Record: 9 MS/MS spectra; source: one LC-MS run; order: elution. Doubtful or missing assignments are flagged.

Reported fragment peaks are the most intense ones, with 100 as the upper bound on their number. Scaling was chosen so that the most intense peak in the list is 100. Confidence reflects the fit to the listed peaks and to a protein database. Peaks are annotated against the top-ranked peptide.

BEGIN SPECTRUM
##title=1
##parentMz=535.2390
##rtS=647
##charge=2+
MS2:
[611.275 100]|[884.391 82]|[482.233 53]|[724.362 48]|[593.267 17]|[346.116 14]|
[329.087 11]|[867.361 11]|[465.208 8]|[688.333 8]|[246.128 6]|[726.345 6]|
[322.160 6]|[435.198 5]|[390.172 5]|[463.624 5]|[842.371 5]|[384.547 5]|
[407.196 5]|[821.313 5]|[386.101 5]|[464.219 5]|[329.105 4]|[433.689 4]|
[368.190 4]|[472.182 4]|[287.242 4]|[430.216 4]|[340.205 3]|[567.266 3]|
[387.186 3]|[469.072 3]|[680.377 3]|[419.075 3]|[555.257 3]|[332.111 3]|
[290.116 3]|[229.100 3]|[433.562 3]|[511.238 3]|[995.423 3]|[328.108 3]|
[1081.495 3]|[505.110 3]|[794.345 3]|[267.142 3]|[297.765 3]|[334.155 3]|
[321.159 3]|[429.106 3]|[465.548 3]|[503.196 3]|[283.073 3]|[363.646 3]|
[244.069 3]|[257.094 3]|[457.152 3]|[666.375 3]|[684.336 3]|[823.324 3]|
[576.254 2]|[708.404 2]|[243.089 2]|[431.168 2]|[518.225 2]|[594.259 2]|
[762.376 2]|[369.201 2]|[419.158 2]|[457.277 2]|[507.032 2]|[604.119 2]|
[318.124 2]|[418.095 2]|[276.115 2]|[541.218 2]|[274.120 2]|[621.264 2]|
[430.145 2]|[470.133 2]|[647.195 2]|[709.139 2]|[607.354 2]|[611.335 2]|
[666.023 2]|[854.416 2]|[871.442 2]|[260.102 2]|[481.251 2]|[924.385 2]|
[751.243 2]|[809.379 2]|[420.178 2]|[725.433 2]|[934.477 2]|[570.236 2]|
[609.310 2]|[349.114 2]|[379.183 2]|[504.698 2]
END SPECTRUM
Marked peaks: 246.128 internal C[Carbamidomethyl]I-CO | 274.120 internal C[Carbamidomethyl]I | 318.124 a_3 | 328.108 b_3-H2O | 329.087 b_3-NH3 | 346.116 b_3 | 387.186 internal IEGS | 433.689 y_7-H2O^2+ | 464.219 y_4-H2O | 465.208 y_4-NH3 | 482.233 y_4 | 570.236 b_5-H2O | 593.267 y_5-H2O | 611.275 y_5 | 724.362 y_6 | 867.361 y_7-NH3 | 884.391 y_7 | 995.423 y_8-NH3
Candidate: GQC[Carbamidomethyl]IEGSYR
Reliability: 95%
Modified residues: carbamidomethylation on C3
Elemental formula: C43H68N14O16S
Intensity explained: 61%
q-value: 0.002
Neutral mass: 1068.463 Da
Stretches of unproven order: G1-Q2, G6-R9

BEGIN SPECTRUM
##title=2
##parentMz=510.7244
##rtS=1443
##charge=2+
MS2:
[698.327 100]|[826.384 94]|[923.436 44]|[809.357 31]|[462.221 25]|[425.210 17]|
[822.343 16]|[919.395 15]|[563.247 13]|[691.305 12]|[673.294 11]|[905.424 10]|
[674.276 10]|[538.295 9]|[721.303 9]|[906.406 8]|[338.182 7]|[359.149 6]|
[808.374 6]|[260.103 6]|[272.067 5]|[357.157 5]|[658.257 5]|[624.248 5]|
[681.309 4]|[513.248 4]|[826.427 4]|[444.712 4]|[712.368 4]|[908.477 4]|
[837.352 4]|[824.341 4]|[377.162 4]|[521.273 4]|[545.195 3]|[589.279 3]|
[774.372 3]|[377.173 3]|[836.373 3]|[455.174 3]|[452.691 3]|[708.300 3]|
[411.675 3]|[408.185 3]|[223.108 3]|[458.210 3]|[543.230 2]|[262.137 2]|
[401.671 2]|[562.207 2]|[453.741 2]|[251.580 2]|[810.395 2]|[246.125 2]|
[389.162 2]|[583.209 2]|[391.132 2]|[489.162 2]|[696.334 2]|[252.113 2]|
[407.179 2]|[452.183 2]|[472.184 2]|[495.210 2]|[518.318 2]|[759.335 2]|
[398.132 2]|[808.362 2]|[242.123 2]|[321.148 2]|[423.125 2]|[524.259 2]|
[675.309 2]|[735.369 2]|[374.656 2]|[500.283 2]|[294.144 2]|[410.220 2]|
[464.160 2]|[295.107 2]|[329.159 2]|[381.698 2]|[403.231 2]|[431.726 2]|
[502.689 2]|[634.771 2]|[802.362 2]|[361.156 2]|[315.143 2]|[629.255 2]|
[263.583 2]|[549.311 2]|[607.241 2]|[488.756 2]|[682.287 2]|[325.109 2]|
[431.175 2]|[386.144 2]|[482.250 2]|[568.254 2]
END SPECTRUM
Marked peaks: 262.137 y_2 | 359.149 y_3-H2O | 377.162 y_3 | 411.675 y_6^2+ | 458.210 b_4 | 563.247 y_4 | 673.294 y_5-H2O | 674.276 y_5-NH3 | 691.305 y_5 | 822.343 y_6 | 919.395 y_7
Candidate: TPMQWDDK
Reliability: 90%
Modified residues: none
Elemental formula: C44H65N11O15S
Intensity explained: 14%
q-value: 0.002
Neutral mass: 1019.434 Da
Stretches of unproven order: D7-K8

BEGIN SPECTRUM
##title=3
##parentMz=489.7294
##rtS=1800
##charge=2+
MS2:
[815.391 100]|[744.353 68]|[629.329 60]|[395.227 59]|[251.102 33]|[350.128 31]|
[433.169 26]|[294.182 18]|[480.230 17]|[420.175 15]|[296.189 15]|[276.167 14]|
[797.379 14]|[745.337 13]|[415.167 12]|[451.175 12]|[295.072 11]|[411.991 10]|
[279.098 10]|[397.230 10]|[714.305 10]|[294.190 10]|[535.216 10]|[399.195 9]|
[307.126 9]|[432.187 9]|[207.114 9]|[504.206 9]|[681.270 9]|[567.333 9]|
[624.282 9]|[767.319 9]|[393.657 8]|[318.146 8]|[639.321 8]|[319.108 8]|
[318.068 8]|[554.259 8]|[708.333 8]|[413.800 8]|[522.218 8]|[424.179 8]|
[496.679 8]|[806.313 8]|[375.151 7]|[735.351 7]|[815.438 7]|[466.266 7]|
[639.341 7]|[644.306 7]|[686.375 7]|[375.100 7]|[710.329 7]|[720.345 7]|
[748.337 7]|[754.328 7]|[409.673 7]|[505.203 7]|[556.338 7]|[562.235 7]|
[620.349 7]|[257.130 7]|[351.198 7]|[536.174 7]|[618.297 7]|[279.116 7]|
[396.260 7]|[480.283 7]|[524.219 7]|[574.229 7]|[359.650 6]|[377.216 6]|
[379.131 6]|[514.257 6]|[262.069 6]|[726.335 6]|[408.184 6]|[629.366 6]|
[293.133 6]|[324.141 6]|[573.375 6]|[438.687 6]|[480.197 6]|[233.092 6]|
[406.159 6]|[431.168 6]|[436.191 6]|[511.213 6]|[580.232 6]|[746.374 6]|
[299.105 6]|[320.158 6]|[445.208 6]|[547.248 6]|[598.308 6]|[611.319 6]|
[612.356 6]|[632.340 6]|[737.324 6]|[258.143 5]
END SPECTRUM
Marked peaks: 207.114 a_2 | 294.182 y_2 | 320.158 internal ATF | 350.128 b_3 | 377.216 y_3-H2O | 395.227 y_3 | 399.195 y_7-H2O^2+ | 466.266 y_4 | 611.319 y_5-H2O | 629.329 y_5 | 726.335 y_6-H2O | 744.353 y_6 | 797.379 y_7-H2O | 815.391 y_7
Candidate: YADYATFK
Reliability: 95%
Modified residues: none
Elemental formula: C47H63N9O14
Intensity explained: 36%
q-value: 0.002
Neutral mass: 977.444 Da
Stretches of unproven order: F7-K8

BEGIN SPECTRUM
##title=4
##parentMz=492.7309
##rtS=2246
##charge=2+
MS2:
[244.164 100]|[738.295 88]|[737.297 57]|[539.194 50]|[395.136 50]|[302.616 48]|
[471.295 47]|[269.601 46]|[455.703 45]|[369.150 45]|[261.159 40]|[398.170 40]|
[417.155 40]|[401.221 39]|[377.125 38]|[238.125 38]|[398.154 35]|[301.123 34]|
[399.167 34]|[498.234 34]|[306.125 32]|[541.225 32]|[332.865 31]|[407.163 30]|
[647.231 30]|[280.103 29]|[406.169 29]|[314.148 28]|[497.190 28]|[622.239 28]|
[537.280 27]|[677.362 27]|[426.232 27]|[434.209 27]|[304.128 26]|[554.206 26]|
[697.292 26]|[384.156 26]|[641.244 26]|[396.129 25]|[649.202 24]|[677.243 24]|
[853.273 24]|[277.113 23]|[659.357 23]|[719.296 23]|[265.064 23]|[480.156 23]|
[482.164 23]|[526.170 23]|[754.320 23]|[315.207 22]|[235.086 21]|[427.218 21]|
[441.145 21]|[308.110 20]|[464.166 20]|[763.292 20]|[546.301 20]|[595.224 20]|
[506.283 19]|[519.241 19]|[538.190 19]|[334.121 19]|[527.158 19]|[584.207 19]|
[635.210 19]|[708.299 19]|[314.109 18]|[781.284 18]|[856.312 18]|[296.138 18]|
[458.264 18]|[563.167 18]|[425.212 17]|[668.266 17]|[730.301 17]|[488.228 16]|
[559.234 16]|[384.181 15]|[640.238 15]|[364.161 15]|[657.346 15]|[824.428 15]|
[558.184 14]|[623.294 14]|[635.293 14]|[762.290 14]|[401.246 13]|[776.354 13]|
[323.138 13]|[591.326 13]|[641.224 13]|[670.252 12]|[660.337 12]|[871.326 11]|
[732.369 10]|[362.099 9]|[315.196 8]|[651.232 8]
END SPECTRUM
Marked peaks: 244.164 y_2 | 308.110 b_2 | 315.207 y_3 | 377.125 b_3-H2O | 395.136 b_3 | 426.232 y_4-NH3 | 659.357 y_6-H2O | 660.337 y_6-NH3 | 670.252 b_5 | 677.362 y_6 | 824.428 y_7
Candidate: C[Carbamidomethyl]FSFQAPK
Reliability: 55%
Neutral mass: 983.447 Da

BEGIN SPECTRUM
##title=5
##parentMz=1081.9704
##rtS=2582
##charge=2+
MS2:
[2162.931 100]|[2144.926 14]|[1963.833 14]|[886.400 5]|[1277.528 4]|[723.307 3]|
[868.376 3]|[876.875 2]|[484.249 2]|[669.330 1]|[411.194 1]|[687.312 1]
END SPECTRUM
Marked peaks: 411.194 b_4 | 484.249 y_4 | 669.330 y_6 | 868.376 y_15-NH3^2+ | 876.875 y_15^2+ | 886.400 b_8 | 1277.528 y_11 | 1963.833 y_17 | 2162.931 parent
Candidate: QAPNPSYQPMC[Carbamidomethyl]GYNAPPDR
Reliability: 90%
Modified residues: carbamidomethylation on C11
Elemental formula: C92H135N27O30S2
Intensity explained: 88%
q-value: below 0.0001
Protein match: Extracellular matrix protein 1-like (LOC113061992, A0A6P6LV18)
Neutral mass: 2161.926 Da
Stretches of unproven order: Q1-A2, P3-N4, P5-Q8, P9-Y13, N14-A15, P16-R19

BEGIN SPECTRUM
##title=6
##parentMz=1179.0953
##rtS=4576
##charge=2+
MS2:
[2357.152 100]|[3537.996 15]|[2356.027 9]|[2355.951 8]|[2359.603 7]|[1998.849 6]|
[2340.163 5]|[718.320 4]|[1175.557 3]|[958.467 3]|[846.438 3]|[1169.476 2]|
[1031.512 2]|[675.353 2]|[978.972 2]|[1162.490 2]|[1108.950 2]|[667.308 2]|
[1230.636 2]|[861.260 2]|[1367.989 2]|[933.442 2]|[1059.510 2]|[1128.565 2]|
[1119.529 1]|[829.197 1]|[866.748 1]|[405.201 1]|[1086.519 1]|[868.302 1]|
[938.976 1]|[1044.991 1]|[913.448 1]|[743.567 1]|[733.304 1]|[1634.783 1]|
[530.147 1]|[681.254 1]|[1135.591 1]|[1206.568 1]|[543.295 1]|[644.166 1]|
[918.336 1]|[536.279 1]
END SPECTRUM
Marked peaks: 543.295 b_5 | 675.353 y_6 | 958.467 y_9 | 1059.510 y_10 | 1128.565 b_11
Candidate: VIAMQGNDVTVGITPDAGC[Carbamidomethyl]IIGR
Reliability: 60%
Neutral mass: 2356.176 Da

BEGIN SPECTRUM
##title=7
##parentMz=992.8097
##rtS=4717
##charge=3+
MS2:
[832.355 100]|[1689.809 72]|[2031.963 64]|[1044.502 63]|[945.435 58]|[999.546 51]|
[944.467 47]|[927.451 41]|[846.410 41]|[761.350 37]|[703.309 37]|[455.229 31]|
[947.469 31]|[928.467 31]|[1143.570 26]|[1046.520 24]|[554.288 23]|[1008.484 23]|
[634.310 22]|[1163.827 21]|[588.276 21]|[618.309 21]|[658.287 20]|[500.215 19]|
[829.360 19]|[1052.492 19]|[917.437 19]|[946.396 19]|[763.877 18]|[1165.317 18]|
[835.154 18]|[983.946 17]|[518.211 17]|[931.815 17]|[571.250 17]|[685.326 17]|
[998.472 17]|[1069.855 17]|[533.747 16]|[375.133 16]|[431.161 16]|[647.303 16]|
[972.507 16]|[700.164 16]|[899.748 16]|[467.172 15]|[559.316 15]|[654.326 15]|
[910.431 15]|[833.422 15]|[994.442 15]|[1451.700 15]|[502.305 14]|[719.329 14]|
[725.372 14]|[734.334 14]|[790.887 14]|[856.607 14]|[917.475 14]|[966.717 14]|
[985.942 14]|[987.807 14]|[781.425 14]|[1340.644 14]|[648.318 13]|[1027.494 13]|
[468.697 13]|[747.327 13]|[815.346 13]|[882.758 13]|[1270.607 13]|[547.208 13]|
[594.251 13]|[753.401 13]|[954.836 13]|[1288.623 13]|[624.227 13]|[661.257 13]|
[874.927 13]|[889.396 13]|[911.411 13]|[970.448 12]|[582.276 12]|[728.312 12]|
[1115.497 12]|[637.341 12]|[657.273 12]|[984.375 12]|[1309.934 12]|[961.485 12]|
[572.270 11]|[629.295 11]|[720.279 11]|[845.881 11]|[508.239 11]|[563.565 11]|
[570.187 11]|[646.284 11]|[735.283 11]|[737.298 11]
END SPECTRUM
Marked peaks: 571.250 y_5-NH3 | 588.276 y_5 | 629.295 b_6-H2O | 647.303 b_6 | 703.309 y_6 | 761.350 b_7 | 832.355 y_7 | 911.411 y_16^2+ | 927.451 b_9-H2O | 945.435 y_8 | 1044.502 y_9 | 1143.570 y_10 | 1270.607 y_12-NH3 | 1689.809 b_15 | 2031.963 y_18
Candidate: VVTMDTNLAPLDQQYGSVVLEDNQGNR
Reliability: 90%
Modified residues: none
Elemental formula: C125H202N36O46S
Intensity explained: 30%
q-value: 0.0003
Protein match: LOW QUALITY PROTEIN: alpha-2-macroglobulin-like (LOC113115112, A0A6P6QY62)
Neutral mass: 2975.407 Da
Stretches of unproven order: V1-T6, L8-A9, P10-L11, D12-Y15, G16-S17, N23-R27

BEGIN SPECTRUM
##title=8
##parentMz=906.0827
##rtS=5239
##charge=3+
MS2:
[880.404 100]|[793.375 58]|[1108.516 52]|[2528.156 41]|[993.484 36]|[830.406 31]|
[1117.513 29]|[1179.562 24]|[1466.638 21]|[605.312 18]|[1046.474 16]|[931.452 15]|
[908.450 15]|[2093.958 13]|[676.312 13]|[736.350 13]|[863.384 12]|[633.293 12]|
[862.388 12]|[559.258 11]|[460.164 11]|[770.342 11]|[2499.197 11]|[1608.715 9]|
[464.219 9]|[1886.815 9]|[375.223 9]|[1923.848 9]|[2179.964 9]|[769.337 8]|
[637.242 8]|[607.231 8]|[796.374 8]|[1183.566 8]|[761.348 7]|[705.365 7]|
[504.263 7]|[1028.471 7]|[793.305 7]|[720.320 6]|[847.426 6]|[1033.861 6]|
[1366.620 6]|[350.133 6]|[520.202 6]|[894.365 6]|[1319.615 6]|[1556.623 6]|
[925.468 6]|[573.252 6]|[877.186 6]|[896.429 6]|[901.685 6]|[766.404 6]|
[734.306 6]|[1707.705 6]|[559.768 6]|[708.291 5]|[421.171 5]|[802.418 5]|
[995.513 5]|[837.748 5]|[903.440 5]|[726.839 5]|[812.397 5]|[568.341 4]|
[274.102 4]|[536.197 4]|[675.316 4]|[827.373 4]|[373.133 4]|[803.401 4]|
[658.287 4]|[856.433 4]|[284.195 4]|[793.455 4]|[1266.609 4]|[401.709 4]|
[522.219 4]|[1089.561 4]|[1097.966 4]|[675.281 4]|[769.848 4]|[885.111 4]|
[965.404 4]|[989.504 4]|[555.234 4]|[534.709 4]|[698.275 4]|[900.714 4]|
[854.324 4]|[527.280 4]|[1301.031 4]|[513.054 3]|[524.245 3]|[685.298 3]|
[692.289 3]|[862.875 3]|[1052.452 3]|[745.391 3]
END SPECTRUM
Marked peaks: 274.102 internal SDA | 284.195 b_3 | 350.133 internal FSD | 373.133 internal DAAD | 375.223 y_3 | 421.171 internal DAFS | 504.263 y_4 | 527.280 b_5 | 605.312 y_5 | 736.350 y_6 | 766.404 b_8-CH4SO | 793.375 y_7 | 812.397 b_8-H2O | 827.373 y_16-NH3^2+ | 830.406 b_8 | 862.388 y_8-H2O | 863.384 y_8-NH3 | 880.404 y_8 | 931.452 b_9 | 993.484 y_9 | 1028.471 b_10-H2O | 1046.474 b_10 | 1108.516 y_10 | 1117.513 b_11 | 1179.562 y_11 | 1466.638 b_14 | 1608.715 b_16 | 1886.815 y_18 | 1923.848 b_19
Candidate: GILQDM[Oxidation]GVTDAFSDAADLSGMTEEVK
Reliability: 99%
Modified residues: oxidation on M6
Elemental formula: C113H182N28O45S2
Intensity explained: 54%
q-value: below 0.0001
Protein match: Alpha-1-antitrypsin homolog (LOC113063022, A0A6P6LYM8)
Neutral mass: 2715.226 Da
Stretches of unproven order: G1-L3, Q4-D5, M6-V8, F12-D14, E24-K26

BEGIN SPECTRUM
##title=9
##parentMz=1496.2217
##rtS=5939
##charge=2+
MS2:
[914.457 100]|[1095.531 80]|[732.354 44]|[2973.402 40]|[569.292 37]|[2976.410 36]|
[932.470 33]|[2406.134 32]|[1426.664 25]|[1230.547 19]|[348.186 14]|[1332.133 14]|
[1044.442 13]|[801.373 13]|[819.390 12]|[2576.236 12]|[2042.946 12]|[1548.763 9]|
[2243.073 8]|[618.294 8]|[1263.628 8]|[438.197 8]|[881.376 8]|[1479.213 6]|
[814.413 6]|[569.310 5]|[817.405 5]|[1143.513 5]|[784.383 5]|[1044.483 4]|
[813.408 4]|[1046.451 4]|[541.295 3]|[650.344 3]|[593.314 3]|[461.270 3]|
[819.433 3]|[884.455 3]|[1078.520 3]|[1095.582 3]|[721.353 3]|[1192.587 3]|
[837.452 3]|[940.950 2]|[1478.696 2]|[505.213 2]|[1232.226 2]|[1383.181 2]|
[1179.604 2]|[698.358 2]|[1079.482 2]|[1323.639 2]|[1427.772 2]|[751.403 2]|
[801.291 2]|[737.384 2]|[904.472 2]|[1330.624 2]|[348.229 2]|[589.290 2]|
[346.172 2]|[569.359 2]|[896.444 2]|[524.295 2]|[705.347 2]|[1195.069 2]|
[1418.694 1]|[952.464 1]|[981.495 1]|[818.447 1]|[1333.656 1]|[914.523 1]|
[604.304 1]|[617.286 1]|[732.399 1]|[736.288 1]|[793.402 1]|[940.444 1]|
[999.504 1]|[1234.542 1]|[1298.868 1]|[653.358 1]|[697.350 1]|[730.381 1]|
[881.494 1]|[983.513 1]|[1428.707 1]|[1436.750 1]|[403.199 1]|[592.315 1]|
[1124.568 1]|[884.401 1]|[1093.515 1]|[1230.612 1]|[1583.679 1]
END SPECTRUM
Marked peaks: 348.186 y_4 | 461.270 y_5 | 569.292 b_6-NH3 | 592.315 y_6 | 721.353 y_7 | 732.354 b_7-NH3 | 819.390 b_8-NH3 | 881.376 y_8 | 932.470 b_9-NH3 | 940.444 y_18^2+ | 940.950 y_18^2+ 13C | 1044.442 y_9 | 1078.520 y_20^2+ | 1095.531 b_10-NH3 | 1143.513 y_10 | 1192.587 b_11-NH3 | 1230.547 y_11 | 1263.628 b_12-NH3 | 1332.133 y_25^2+ | 1426.664 y_13 | 1548.763 b_15-NH3 | 2042.946 y_19 | 2243.073 y_21 | 2406.134 y_22 | 2576.236 y_24
Candidate: QTVSGIYSIYPAGDIPVSVYC[Carbamidomethyl]EMISGGK
Reliability: 99%
Modified residues: carbamidomethylation on C21
Elemental formula: C133H207N31O43S2
Intensity explained: 54%
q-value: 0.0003
Neutral mass: 2990.429 Da
Stretches of unproven order: Q1-V3, G5-I6, P11-I15, P16-V17, S25-K28

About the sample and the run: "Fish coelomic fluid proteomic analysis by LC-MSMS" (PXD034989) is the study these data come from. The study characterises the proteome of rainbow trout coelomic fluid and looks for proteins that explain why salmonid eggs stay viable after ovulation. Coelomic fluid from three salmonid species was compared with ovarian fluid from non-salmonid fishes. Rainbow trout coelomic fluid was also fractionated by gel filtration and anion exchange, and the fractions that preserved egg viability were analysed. The protein sample was treated with trypsin for digestion. Instrument of acquisition: timsTOF Pro.